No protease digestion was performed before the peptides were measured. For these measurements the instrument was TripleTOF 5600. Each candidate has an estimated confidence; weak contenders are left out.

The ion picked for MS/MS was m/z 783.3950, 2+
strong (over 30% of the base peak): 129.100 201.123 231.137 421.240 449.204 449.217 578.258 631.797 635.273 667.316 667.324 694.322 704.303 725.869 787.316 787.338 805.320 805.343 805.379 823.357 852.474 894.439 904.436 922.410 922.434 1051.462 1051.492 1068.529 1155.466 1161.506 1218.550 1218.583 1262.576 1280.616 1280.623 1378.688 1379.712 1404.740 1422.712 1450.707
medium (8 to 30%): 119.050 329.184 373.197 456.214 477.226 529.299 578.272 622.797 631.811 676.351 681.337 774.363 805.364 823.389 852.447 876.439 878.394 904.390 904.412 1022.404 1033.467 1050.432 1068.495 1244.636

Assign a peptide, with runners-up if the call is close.
(-17.03)-QVTHEGSTVEKTVAP (0.99)

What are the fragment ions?
449.22: b(4)
1051.46: b(10)
823.36: b(8)
805.34: b(8)-H2O
578.26: b(5)
1450.71: b(14)
725.87: b(14)++
1422.71: a(14)
635.27: b(6)
922.43: b(9)
1280.62: b(12)
894.44: a(9)
1379.71: b(13)
1262.58: b(12)-H2O
704.30: b(7)-H2O
681.34: b(13)-H2O++
904.41: b(9)-H2O
1033.47: b(10)-H2O
774.36: prec-H2O++
631.81: b(12)-H2O++

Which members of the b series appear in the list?
b4, b5, b6, b8, b9, b10, b12, b13 and b14.

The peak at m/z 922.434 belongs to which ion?
m/z 922.434 = b(9); the first 9 residues (QVTHEGSTV), charge 1+.

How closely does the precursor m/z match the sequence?
The m/z calculates to 783.3939, so the error is +1.4 ppm.